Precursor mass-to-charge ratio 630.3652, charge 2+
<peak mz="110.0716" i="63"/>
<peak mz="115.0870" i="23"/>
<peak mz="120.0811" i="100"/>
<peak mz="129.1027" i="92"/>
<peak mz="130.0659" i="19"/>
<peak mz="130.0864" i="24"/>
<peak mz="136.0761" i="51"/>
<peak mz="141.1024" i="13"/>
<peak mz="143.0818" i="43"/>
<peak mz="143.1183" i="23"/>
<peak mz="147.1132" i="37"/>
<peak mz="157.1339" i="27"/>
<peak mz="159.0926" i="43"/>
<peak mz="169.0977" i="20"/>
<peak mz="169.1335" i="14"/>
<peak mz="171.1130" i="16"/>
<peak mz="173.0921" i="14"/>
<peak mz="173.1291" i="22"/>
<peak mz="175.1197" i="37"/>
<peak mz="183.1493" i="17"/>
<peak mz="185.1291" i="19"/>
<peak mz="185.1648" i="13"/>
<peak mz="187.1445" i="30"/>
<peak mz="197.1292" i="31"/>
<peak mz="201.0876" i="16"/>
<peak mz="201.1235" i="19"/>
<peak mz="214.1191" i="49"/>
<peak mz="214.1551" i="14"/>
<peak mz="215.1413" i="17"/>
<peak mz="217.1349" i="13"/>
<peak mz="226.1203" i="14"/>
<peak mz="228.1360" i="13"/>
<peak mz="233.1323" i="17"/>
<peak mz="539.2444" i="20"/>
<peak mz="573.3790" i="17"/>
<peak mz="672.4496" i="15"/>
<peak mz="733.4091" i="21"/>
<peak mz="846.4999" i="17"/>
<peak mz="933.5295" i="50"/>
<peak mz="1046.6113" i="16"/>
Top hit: AAALSLLEESKK (99%)
Monoisotopic mass: 1258.7133 Da
Mass error: +2.0 ppm
Bond coverage: 6 of 11
Residues the ladder does not order: L7-K11
What each peak is:
- 147.1132: y1
- 733.4091: y6
- 846.4999: y7
- 933.5295: y8
- 1046.6113: y9
- 143.0818: b2
- 214.1191: b3
- 129.1027: y1-H2O
- 130.0864: y1-NH3
- 115.0870: a2

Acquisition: Enzyme used for proteolysis: trypsin. Method used for fragmentation: HCD.